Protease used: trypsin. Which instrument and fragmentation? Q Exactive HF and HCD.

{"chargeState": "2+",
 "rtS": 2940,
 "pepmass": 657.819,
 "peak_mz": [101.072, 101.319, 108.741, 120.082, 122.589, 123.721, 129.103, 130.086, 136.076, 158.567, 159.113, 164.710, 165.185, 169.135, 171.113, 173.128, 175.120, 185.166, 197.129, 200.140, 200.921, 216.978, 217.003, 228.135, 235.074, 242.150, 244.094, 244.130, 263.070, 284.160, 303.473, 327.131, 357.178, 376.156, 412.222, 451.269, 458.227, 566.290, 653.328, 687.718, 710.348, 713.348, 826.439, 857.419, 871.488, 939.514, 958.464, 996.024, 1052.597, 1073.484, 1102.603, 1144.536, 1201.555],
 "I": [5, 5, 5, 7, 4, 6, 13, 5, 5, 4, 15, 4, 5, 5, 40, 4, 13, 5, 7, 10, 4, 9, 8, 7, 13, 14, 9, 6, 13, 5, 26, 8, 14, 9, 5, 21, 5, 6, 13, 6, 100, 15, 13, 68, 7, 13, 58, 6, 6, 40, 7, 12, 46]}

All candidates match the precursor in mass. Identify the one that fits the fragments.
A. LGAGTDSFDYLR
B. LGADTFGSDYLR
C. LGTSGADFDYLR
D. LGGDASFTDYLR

LGADTFGSDYLR, choice B.

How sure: confident, 99%
Fragment annotation: 120.082 = F immonium, 136.076 = Y immonium, 171.113 = b2, 175.120 = y1, 242.150 = b3, 244.094 = GAD internal, 357.178 = b4, 451.269 = y3, 458.227 = b5, 566.290 = y4, 653.328 = y5, 710.348 = y6, 857.419 = y7, 958.464 = y8, 1073.484 = y9, 1144.536 = y10, 1201.555 = y11